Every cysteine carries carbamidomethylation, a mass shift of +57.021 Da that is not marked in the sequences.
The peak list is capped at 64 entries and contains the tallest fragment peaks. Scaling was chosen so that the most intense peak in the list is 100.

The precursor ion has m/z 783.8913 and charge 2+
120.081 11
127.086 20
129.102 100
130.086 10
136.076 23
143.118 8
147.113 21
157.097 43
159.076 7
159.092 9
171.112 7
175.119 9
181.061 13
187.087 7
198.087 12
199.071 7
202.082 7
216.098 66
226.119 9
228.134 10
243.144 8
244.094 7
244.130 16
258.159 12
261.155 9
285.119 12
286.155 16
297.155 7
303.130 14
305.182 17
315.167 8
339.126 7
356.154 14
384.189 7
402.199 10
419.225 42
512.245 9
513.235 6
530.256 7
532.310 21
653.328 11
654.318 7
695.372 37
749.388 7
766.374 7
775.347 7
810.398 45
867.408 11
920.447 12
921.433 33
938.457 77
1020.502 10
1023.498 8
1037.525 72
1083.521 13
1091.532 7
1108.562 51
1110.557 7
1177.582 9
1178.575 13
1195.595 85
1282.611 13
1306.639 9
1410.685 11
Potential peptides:
1. GVSQSAVQDYLNGTK (0.99)
Formula: C66H107N19O25
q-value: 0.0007
Order not shown by the fragments: G1-V2, G13-T14
Identified fragments:
120.081 11 ?
127.086 20 ?
129.102 100 a2
130.086 10 y1-NH3
136.076 23 imm Y
143.118 8 int AV-CO
147.113 21 y1
157.097 43 b2
159.076 7 int SA
159.092 9 ?
171.112 7 int AV
175.119 9 ?
181.061 13 ?
187.087 7 ?
198.087 12 int SQ-H2O
199.071 7 ?
202.082 7 ?
216.098 66 int SQ
226.119 9 b3-H2O
228.134 10 int VQ
243.144 8 ?
244.094 7 int QD
244.130 16 b3
258.159 12 ?
261.155 9 ?
285.119 12 int SQS-H2O
286.155 16 ?
297.155 7 int VSQ-H2O
303.130 14 int SQS
305.182 17 y3
315.167 8 int VSQ
339.126 7 ?
356.154 14 ?
384.189 7 ?
402.199 10 y4-NH3
419.225 42 y4
512.245 9 b6-H2O
513.235 6 b6-NH3
530.256 7 b6
532.310 21 y5
653.328 11 y12-H2O 2+
654.318 7 ?
695.372 37 y6
749.388 7 ?
766.374 7 ?
775.347 7 ?
810.398 45 y7
867.408 11 ?
920.447 12 y8-H2O
921.433 33 y8-NH3
938.457 77 y8
1020.502 10 y9-NH3
1023.498 8 ?
1037.525 72 y9
1083.521 13 ?
1091.532 7 y10-NH3
1108.562 51 y10
1110.557 7 ?
1177.582 9 y11-H2O
1178.575 13 y11-NH3
1195.595 85 y11
1282.611 13 ?
1306.639 9 ?
1410.685 11 y13

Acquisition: The digestion used trypsin. The spectra come from Q Exactive HF, and fragmentation was by HCD.